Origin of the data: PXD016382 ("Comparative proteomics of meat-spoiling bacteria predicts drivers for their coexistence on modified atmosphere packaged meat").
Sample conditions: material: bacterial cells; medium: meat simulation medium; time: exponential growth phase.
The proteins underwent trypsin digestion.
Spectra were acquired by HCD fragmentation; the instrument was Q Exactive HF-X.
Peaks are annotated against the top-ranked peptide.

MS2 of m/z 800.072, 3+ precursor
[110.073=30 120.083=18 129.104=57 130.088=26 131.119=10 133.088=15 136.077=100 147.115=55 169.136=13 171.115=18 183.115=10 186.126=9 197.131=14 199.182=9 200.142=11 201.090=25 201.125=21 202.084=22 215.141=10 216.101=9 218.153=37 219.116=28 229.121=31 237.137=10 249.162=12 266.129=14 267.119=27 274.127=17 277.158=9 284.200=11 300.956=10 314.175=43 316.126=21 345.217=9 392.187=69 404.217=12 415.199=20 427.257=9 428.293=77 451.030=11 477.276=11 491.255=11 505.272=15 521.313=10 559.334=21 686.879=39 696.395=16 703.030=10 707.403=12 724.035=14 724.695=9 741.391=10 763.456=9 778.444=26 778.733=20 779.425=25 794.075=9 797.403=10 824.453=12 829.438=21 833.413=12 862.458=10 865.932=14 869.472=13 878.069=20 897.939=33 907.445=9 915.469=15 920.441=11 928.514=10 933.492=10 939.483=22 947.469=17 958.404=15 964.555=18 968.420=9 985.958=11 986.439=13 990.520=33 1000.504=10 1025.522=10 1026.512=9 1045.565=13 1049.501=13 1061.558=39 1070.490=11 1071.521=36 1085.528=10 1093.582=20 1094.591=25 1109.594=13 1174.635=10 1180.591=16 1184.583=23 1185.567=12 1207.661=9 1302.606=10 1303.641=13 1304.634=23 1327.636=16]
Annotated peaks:
m/z 147.115: y1
m/z 218.153: y2
m/z 428.293: y4
m/z 559.334: y5
m/z 696.395: y6
m/z 824.453: y7
m/z 939.483: y8
m/z 1109.594: y10
m/z 897.939: y16²⁺
m/z 947.469: y17²⁺
m/z 724.035: y19³⁺
m/z 229.121: b2
m/z 392.187: b3
m/z 505.272: b4
m/z 741.391: b6
m/z 869.472: b7
m/z 1000.504: b8
m/z 920.441: b16²⁺
m/z 985.958: b17²⁺
m/z 129.104: y1-H2O
m/z 130.088: y1-NH3
m/z 200.142: y2-H2O
m/z 404.217: y7-NH3²⁺
m/z 865.932: y16-CH4SO²⁺
m/z 915.469: y17-CH4SO²⁺
m/z 201.125: a2
m/z 477.276: a4
m/z 778.733: precursor-CH4SO³⁺
m/z 794.075: precursor-H2O³⁺
m/z 491.255: internal-DYIV
m/z 110.073: imm(H)
m/z 136.077: imm(Y)
Putative peptide: IDYIVHQMAM[+15.9949]AGLDQHMPLAK, probability 0.95
Mods: oxidation on M10 | Explained intensity: 43% | Protein: Aldehyde-alcohol dehydrogenase (adhE, A0AAW9JXB7) | Precursor neutral mass: 2397.194 Da | Order taken from the database: I1-D2, A9-A11, G12-L13, P18-L19